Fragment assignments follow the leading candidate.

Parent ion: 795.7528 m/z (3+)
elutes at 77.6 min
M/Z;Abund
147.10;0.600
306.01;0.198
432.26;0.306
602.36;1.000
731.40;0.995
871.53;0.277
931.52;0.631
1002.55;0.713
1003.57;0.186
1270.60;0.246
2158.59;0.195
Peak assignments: 432.26 -> y(4)+ | 602.36 -> y(6)+ +GI | 731.40 -> y(7)+ +E | 931.52 -> y(9)+ +SL | 1002.55 -> y(10)+ +A | 1270.60 -> b(11)+
Assignment: LLWAQDGEIDEIASLEGIGSLR
P(correct): 0.90
Elemental formula: C105H169N27O36 | Cleavages seen: 6 of 21 | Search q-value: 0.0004 | Protein match: UDP-N-acetylmuramoylalanine--D-glutamate ligase (murD, Q57C76) | Species: Brucella abortus | Neutral mass: 2384.237 Da | Order not shown by the fragments: L1-E11, S14-L15, G17-I18, G19-R22

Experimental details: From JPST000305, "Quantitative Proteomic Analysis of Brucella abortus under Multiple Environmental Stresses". Sample origin: Brucella abortus. Sample details: strain: 104-M; material: cells. Digestion protease: trypsin. Instrument: Q Exactive.